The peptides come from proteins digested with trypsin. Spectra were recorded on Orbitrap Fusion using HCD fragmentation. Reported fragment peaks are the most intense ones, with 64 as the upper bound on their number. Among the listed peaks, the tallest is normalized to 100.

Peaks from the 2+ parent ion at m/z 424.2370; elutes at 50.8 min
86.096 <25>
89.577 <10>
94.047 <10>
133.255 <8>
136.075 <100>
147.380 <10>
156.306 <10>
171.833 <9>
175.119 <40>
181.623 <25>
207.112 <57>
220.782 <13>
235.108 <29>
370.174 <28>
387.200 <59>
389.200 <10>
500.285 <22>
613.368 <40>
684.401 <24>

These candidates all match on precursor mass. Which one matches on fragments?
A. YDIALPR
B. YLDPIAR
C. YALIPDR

C, that is, YALIPDR. For the b and y ions, the match counts are 2 for A, 2 for B and 6 for C.

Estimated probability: 0.99
Fragment assignments:
mz,ion
86.096,imm. L/I
136.075,imm. Y
175.119,y1+
207.112,a2+
235.108,b2+
370.174,y3-NH3+
387.200,y3+
500.285,y4+
613.368,y5+
684.401,y6+